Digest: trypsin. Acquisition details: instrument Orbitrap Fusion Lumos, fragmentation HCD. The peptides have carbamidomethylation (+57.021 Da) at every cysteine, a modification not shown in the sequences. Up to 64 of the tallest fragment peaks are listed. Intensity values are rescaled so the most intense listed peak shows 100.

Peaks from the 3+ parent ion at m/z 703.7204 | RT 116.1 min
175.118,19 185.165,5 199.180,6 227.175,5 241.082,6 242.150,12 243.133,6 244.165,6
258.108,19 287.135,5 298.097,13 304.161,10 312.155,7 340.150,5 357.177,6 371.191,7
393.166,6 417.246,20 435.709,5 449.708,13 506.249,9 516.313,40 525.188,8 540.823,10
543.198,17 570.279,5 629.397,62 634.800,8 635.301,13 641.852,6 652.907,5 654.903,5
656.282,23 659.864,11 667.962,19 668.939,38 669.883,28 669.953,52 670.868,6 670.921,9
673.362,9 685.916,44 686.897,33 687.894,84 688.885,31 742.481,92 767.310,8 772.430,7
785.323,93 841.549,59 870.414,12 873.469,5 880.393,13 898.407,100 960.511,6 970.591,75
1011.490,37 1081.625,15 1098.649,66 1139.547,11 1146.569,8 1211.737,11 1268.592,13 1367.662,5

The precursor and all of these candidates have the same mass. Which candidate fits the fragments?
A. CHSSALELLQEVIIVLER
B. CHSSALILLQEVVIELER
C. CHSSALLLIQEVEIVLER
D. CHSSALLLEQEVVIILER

Final answer: A, CHSSALELLQEVIIVLER. Totals of matched b and y ions: 24 for A, 6 for B, 8 for C and 17 for D.

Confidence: near certain, 99%
Assignments: 175.12 y1; 199.18 int LL-CO; 227.18 int LL; 242.15 int LQ; 243.13 int LE; 258.11 int QE; 287.14 y2-NH3; 298.10 b2; 304.16 y2; 357.18 int QEV; 371.19 int LQE; 393.17 b7++; 417.25 y3; 449.71 b8++; 506.25 b9++; 516.31 y4; 525.19 b5-H2O; 540.82 y9-H2O++; 543.20 b5; 570.28 b10++; 629.40 y5; 634.80 b11++; 635.30 b11++ 13C; 656.28 b6; 742.48 y6; 767.31 b7-H2O; 785.32 b7; 841.55 y7; 870.41 a8; 880.39 b8-H2O; 898.41 b8; 970.59 y8; 1011.49 b9; 1081.63 y9-NH3; 1098.65 y9; 1139.55 b10; 1211.74 y10; 1268.59 b11; 1367.66 b12